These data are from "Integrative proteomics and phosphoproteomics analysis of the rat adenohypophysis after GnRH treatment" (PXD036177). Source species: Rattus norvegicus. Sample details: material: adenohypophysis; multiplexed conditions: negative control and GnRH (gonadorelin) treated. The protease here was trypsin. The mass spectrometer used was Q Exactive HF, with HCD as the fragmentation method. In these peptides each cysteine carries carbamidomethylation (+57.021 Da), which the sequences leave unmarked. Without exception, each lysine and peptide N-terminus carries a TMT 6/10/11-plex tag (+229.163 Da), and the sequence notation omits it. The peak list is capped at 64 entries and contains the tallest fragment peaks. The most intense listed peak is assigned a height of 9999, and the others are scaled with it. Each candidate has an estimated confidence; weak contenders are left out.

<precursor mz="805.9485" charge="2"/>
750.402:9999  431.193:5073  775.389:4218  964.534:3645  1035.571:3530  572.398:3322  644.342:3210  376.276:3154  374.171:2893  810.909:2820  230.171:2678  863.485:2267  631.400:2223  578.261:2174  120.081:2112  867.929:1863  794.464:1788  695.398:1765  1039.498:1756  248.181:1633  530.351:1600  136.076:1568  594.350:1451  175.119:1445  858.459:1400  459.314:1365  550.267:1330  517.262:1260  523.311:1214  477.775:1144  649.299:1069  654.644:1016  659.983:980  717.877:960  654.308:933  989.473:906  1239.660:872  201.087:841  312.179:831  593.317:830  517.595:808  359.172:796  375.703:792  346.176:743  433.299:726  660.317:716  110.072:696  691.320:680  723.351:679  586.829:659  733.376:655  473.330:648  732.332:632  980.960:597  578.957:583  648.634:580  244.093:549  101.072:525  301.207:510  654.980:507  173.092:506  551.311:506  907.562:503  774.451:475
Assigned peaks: 136.08 [immonium Y]; 230.17 [tag ion]; 301.21 [b1]; 376.28 [y1]; 572.40 [y3]; 593.32 [b3]; 774.45 [y5]; 1039.50 [b7]
Best hit: AYEMLSDPVK (highly likely, 90%)
Modified residues: only the fixed ones
Chemical formula: C67[13C]8H121N13[15N]2O21S
Monoisotopic mass: 1609.8791 Da
Mass error: +2.1 ppm
Intensity explained: 14%
Bonds covered: 5 of 9
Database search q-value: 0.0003
Residues whose order the peaks leave open: Y2-E3, M4-L5, S6-D7, P8-V9